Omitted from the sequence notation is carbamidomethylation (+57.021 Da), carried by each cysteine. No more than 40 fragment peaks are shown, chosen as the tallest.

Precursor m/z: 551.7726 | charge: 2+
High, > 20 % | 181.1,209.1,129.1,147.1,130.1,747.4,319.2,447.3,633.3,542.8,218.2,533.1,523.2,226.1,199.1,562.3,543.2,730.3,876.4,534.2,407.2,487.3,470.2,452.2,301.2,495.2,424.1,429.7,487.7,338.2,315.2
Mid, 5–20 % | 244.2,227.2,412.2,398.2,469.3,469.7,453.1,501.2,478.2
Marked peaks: {"147.1": "y1+ +K", "218.2": "y2+ +A", "319.2": "y3+ +T", "447.3": "y4+ +K", "562.3": "y5+ +D", "633.3": "y6+ +A", "747.4": "y7+ +N", "876.4": "y8+ +E", "487.3": "y9++ +P", "470.2": "b4+", "129.1": "y1-H2O+", "301.2": "y3-H2O+", "730.3": "y7-NH3+", "429.7": "y8-H2O++", "209.1": "b2-H2O+", "338.2": "b3-H2O+", "452.2": "b4-H2O+", "523.2": "b5-H2O+", "199.1": "a2+", "542.8": "precursor-H2O++"}
Best candidate: EPENADKTAK
Confidence in the match: 0.99
Chemical formula: C45H75N13O19; Precursor error: +0.4 ppm; Intensity explained: 59%; Bonds covered: 9 of 9; Protein's organism: Chlamydomonas reinhardtii; Observed mass: 1101.531 Da

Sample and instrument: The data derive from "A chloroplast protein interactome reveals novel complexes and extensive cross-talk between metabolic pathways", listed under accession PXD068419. Sample from Chlamydomonas reinhardtii. The sample: material: cells; genotype: expressing Venus-3xFLAG-tagged chloroplast protein; treatment: anti-FLAG affinity purification; medium: TP medium, air bubbling, 150 umol photons m-2 s-1 light; extract: FLAG pull-down eluate, in-gel tryptic digest. Enzymatic digestion was performed using trypsin. The mass spectrometer used for acquisition was Orbitrap Fusion Lumos. MS2 resolution: low (0.5 m/z tolerance).